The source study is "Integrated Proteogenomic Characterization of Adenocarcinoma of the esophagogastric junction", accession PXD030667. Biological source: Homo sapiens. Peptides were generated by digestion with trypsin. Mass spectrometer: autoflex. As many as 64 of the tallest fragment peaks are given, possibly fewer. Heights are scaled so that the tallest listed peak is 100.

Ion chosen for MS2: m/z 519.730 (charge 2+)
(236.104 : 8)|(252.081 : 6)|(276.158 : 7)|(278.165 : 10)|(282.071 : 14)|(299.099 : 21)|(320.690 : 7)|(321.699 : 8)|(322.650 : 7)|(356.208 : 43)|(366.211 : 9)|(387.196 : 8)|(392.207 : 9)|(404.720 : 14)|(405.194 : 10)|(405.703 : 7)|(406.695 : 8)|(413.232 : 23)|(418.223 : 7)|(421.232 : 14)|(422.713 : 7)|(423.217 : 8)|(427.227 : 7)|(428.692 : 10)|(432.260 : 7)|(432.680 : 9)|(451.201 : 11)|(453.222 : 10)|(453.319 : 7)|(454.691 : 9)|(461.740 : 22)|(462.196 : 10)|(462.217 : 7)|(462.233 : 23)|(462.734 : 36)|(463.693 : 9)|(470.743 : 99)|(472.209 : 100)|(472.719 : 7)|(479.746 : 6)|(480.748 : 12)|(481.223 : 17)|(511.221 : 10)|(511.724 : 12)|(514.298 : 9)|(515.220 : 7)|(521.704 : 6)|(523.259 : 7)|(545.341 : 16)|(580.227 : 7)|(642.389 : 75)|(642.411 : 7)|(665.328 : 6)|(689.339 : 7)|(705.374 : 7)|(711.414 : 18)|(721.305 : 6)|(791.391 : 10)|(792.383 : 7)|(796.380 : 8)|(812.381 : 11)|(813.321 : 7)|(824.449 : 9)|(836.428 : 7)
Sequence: DNS[Phospho]PLREK (99%)
PTMs: phosphorylation on S3; Bond coverage: 6 of 7; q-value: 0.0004; Source protein: Zinc finger protein 318 (ZNF318, Q5VUA4); Location: 462-469; Protein's organism: Homo sapiens; Measured neutral mass: 1037.445 Da; Order not fixed by the main ion series: E7-K8
Labelled peaks: 276.158 is y2, 299.099 is b3-H3PO4, 321.699 is y5^2+, 356.208 is y6-H3PO4^2+, 405.194 is y6^2+, 413.232 is y7-H3PO4^2+, 432.260 is y3, 453.222 is y7-H2O^2+, 462.217 is y7^2+, 470.743 is precursor-H3PO4^2+, 511.221 is precursor-NH3^2+, 511.724 is precursor-NH3^2+ iso1, 545.341 is y4, 642.389 is y5, 665.328 is b6-H3PO4, 711.414 is y6-H3PO4, 791.391 is y6-H2O